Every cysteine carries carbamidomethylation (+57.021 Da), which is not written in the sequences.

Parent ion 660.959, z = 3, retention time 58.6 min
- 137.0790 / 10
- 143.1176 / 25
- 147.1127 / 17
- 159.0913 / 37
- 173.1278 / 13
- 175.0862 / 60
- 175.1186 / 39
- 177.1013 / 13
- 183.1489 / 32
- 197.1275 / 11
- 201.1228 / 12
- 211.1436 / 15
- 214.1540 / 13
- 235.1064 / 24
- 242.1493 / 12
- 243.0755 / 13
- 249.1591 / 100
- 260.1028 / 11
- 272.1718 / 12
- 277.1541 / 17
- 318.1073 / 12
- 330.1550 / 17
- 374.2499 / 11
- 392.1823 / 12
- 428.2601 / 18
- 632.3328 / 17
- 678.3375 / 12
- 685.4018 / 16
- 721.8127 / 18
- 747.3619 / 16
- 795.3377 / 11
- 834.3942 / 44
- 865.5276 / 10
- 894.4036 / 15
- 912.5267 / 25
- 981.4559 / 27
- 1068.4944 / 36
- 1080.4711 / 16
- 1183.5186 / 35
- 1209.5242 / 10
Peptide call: YIDFGW[Oxidation]DSFSDEEKAR [0.75]
Neutral mass: 1979.855 Da
Identified fragments: 159.0913 [imm. W], 175.1186 [y_1], 235.1064 [SF internal], 249.1591 [a_2], 260.1028 [GW[Oxidation] internal], 277.1541 [b_2], 318.1073 [W[Oxidation]D internal], 374.2499 [y_3], 392.1823 [b_3], 632.3328 [y_5], 721.8127 [y_12 2+], 747.3619 [y_6], 795.3377 [y_13 2+], 834.3942 [y_7], 981.4559 [y_8], 1068.4944 [y_9], 1183.5186 [y_10]

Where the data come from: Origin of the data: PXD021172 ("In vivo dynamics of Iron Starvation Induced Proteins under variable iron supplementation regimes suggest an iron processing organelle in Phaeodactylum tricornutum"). Taxonomy: Phaeodactylum tricornutum. Sample details: material: cells. The sample was digested using trypsin. Instrument of acquisition: Q Exactive Plus.